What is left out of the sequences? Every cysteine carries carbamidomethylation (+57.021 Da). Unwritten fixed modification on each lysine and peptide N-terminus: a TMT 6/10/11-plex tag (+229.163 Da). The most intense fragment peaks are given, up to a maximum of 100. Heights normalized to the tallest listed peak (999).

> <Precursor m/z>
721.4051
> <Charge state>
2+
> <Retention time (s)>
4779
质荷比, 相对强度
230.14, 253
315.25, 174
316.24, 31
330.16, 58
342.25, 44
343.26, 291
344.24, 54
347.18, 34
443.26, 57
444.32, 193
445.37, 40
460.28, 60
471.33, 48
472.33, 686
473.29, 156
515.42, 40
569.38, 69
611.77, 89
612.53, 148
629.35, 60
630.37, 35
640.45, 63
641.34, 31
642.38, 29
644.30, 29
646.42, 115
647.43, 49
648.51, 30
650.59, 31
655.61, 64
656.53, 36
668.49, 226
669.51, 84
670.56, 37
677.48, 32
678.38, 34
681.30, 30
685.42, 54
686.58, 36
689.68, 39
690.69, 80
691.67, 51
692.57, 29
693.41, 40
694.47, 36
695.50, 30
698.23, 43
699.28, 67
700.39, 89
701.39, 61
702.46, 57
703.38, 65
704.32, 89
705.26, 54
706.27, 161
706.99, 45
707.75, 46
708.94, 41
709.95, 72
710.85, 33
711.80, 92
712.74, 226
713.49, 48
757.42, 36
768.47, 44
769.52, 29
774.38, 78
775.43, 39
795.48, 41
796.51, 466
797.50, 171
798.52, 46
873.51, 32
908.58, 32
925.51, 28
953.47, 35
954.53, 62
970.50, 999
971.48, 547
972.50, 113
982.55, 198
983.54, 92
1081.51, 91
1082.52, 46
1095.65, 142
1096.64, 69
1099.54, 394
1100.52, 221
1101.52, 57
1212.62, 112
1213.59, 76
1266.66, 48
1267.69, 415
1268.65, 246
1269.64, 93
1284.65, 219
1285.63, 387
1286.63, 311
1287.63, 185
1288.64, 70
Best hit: IEPVQWLGDR (prob. 99%)
Precursor error: +2.0 ppm; Bond coverage: 8 of 9; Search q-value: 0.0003; From protein: Glutathione synthetase (gshB, O32463); Location: 58-67; Protein's organism: Synechococcus elongatus; Observed mass: 1440.796 Da; Order not shown by the fragments: G8-D9
Peak labels: 970.50 y8 | 472.33 b2 | 971.48 y8 M+1 | 796.51 b5 | 1267.69 b9 | 1099.54 y9 | 343.26 b1 | 1268.65 b9 M+1 | 668.49 b4 | 712.74 precursor-18^2 | 1100.52 y9 M+1 | 982.55 b6 | 444.32 a2 | 315.25 a1 | 797.50 b5 M+1 | 473.29 b2 M+1 | 1095.65 b7 | 646.42 y5 | 983.54 b6 M+1 | 1081.51 y9-18 | 669.51 b4 M+1 | 774.38 y6 | 1096.64 b7 M+1 | 569.38 b3 | 640.45 a4 | 954.53 a6 | 460.28 y4 | 629.35 y5-17 | 330.16 y3-17 | 443.26 y4-17 | 647.43 y5 M+1 | 768.47 a5 | 775.43 y6 M+1 | 757.42 y6-17 | 953.47 y8-17 | 347.18 y3 | 873.51 y7

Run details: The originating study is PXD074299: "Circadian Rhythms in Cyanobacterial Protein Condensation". The material is from Synechococcus elongatus PCC 7942 = FACHB-805. Digestion: trypsin. These are CID spectra acquired on Orbitrap Fusion Lumos. Expect fragment mass errors of up to 0.5 m/z.